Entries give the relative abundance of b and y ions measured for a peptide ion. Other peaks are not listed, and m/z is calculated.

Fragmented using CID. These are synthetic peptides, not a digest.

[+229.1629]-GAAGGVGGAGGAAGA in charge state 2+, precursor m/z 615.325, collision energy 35
218.114 : 16.7 "y3"
346.172 : 8.3 "y5"
358.229 : 8.3 "b2"
403.194 : 16.7 "y6"
429.266 : 33.3 "b3"
474.231 : 16.7 "y7"
486.287 : 33.3 "b4"
531.252 : 41.7 "y8"
588.274 : 100.0 "y9"
642.377 : 75.0 "b6"
687.342 : 8.3 "y10"
699.399 : 50.0 "b7"
744.363 : 16.7 "y11"
756.420 : 16.7 "b8"
801.385 : 16.7 "y12"
827.457 : 58.3 "b9"
872.422 : 8.3 "y13"
884.479 : 25.0 "b10"
941.500 : 25.0 "b11"
1012.537 : 66.7 "b12"

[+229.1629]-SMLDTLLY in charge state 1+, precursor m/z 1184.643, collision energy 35
448.243 : 3.0 "b2"
561.327 : 5.0 "b3"
676.354 : 32.0 "b4"
777.401 : 20.0 "b5"
890.485 : 59.0 "b6"
1003.570 : 100.0 "b7"

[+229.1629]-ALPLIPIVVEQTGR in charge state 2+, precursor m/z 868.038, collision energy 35
301.207 : 28.0 "b1"
414.291 : 46.0 "b2"
461.247 : 5.0 "y4"
511.344 : 3.0 "b3"
556.327 : 4.0 "y10²⁺"
590.289 : 2.0 "y5"
624.428 : 29.0 "b4"
689.358 : 3.0 "y6"
737.512 : 38.0 "b5"
788.426 : 3.0 "y7"
901.510 : 1.0 "y8"
947.649 : 3.0 "b7"
998.563 : 81.0 "y9"
1046.718 : 3.0 "b8"
1111.647 : 10.0 "y10"
1145.786 : 2.0 "b9"
1224.731 : 4.0 "y11"
1274.828 : 3.0 "b10"
1321.784 : 100.0 "y12"
1434.868 : 12.0 "y13"

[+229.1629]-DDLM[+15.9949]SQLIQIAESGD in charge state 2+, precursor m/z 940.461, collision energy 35
278.098 : 3.0 "y3"
345.197 : 4.0 "b1"
407.141 : 9.0 "y4"
460.224 : 7.0 "b2"
478.178 : 34.0 "y5"
573.308 : 7.0 "b3"
591.262 : 21.0 "y6"
719.321 : 51.0 "y7"
720.344 : 29.0 "b4"
807.376 : 16.0 "b5"
832.405 : 22.0 "y8"
1048.518 : 32.0 "b7"
1073.547 : 3.0 "y10"
1160.579 : 11.0 "y11"
1161.602 : 100.0 "b8"
1289.661 : 40.0 "b9"
1307.615 : 3.0 "y12"
1402.745 : 64.0 "b10"
1473.782 : 16.0 "b11"
1535.726 : 1.0 "y14"

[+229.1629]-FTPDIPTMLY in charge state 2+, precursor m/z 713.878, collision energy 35
295.165 : 10.3 "y2"
377.239 : 5.1 "b1"
478.286 : 5.1 "b2"
624.306 : 87.2 "y5"
690.366 : 7.7 "b4"
803.450 : 100.0 "b5"
949.470 : 5.1 "y8"
1001.551 : 5.1 "b7"
1132.591 : 25.6 "b8"

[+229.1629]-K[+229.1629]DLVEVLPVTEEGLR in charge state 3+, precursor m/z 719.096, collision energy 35
345.224 : 4.0 "y3"
351.731 : 24.0 "b2²⁺"
352.682 : 8.0 "y6²⁺"
408.273 : 9.0 "b3²⁺"
450.743 : 8.0 "y8²⁺"
457.807 : 12.0 "b4²⁺"
474.267 : 6.0 "y4"
507.285 : 2.0 "y9²⁺"
522.329 : 39.0 "b5²⁺"
571.863 : 85.0 "b6²⁺"
603.310 : 2.0 "y5"
628.405 : 100.0 "b7²⁺"
676.931 : 5.0 "b8²⁺"
702.455 : 2.0 "b2"
704.357 : 14.0 "y6"
726.466 : 4.0 "b9²⁺"
776.989 : 2.0 "b10²⁺"
803.426 : 3.0 "y7"
841.511 : 6.0 "b11²⁺"
900.479 : 65.0 "y8"
906.032 : 4.0 "b12²⁺"
914.608 : 2.0 "b4"
934.543 : 5.0 "b13²⁺"
991.085 : 4.0 "b14²⁺"
1013.563 : 11.0 "y9"
1043.650 : 2.0 "b5"
1112.631 : 6.0 "y10"
1142.719 : 5.0 "b6"
1241.674 : 5.0 "y11"
1255.803 : 6.0 "b7"
1340.742 : 2.0 "y12"
1453.826 : 5.0 "y13"

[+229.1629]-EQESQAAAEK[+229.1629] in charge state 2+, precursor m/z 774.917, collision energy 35
359.213 : 42.8 "b1"
376.276 : 100.0 "y1"
467.264 : 4.8 "y7²⁺"
487.271 : 40.5 "b2"
505.318 : 26.2 "y2"
531.785 : 16.7 "y8²⁺"
576.355 : 71.4 "y3"
616.314 : 95.2 "b3"
647.393 : 57.1 "y4"
703.346 : 33.3 "b4"
718.430 : 50.0 "y5"
831.405 : 40.5 "b5"
846.488 : 16.7 "y6"
902.442 : 61.9 "b6"
933.520 : 81.0 "y7"
973.479 : 54.8 "b7"
1044.516 : 47.6 "b8"
1062.563 : 52.4 "y8"
1173.558 : 78.6 "b9"
1190.621 : 50.0 "y9"